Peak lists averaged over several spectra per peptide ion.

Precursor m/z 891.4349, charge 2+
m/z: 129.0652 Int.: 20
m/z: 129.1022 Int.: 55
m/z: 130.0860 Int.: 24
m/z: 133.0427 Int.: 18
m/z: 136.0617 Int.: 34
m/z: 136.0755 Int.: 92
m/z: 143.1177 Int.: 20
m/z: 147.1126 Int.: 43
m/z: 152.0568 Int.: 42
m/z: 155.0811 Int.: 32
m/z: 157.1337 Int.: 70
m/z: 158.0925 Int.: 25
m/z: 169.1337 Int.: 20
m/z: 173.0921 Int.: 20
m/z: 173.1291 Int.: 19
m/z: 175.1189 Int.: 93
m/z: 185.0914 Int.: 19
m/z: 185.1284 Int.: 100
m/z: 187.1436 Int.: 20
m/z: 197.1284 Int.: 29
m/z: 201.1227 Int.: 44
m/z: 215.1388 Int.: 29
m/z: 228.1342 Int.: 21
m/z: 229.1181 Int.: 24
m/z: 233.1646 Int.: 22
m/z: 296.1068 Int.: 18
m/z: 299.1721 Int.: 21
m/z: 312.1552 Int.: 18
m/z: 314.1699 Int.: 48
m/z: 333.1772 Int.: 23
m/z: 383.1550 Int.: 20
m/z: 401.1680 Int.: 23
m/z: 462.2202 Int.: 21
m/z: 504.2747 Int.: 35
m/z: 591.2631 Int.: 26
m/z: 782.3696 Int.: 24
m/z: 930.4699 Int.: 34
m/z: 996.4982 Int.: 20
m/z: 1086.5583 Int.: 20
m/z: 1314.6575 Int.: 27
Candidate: LAELC[Carbamidomethyl]YNTLLEEGEK [highly likely, 90%]
Mods: carbamidomethylation on C5; Chemical formula: C77H124N18O28S; Calculated monoisotopic mass: 1780.8553 Da; Explained intensity: 40%; Protein: Glycerol dehydrogenase (gldA, P0A9S5); Protein positions: 202-216
Marked peaks: [(129.10, "y1-H2O+"), (130.09, "y1-NH3+"), (133.04, "immonium C(cam)"), (136.08, "immonium Y"), (147.11, "y1+"), (157.13, "a2+"), (185.13, "b2+"), (314.17, "b3+"), (333.18, "y3+"), (462.22, "y4+"), (591.26, "y5+")]

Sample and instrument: Taxonomy: Escherichia coli. Fragmentation was carried out by HCD.